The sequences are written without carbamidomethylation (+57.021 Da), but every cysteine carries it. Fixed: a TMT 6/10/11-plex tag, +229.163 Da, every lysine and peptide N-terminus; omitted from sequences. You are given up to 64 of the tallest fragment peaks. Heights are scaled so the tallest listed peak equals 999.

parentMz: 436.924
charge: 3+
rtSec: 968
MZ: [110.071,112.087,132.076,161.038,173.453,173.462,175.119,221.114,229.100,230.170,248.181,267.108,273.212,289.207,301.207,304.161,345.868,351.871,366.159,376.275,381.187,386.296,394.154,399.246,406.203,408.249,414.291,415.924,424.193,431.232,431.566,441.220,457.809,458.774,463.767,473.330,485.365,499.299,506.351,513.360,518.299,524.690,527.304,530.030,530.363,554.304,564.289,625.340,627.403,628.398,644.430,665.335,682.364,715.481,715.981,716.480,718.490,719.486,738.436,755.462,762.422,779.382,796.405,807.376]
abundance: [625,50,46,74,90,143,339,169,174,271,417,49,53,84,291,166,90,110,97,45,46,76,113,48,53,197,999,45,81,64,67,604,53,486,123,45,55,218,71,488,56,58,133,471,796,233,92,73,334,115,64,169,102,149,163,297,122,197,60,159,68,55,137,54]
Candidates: {"ALVNQLHER": 0.99}
Formula: C54[13C]4H98N17[15N]O16
Calculated mass: 1307.7513 Da
Intensity explained: 48%
Backbone bonds with an ion: 8 of 8
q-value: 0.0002
From protein: Methylcrotonoyl-CoA carboxylase beta chain, mitochondrial (MCCC2, Q9HCC0)
Protein positions: 51-59
Order taken from the database: none
Peak assignments: 110.07 (immonium H), 112.09 (immonium R-NH3), 175.12 (y1), 221.11 (y3^2), 230.17 (tag ion), 267.11 (HE internal), 273.21 (a1), 301.21 (b1), 304.16 (y2), 386.30 (a2), 414.29 (b2), 424.19 (y3-NH3), 441.22 (y3), 485.37 (a3), 513.36 (b3), 554.30 (y4), 627.40 (b4), 665.34 (y5-NH3), 682.36 (y5), 738.44 (b5-NH3), 755.46 (b5), 779.38 (y6-NH3), 796.41 (y6)

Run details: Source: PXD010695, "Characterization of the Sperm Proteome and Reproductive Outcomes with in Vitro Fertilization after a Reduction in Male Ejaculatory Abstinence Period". The sample was sourced from Homo sapiens. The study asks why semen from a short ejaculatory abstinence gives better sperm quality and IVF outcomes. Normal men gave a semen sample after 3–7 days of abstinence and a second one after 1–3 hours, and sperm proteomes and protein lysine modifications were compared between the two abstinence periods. The sample: material: sperm from semen; clinical group: normal. Digestion: trypsin. Fragment spectra were generated by HCD and measured on Orbitrap Fusion.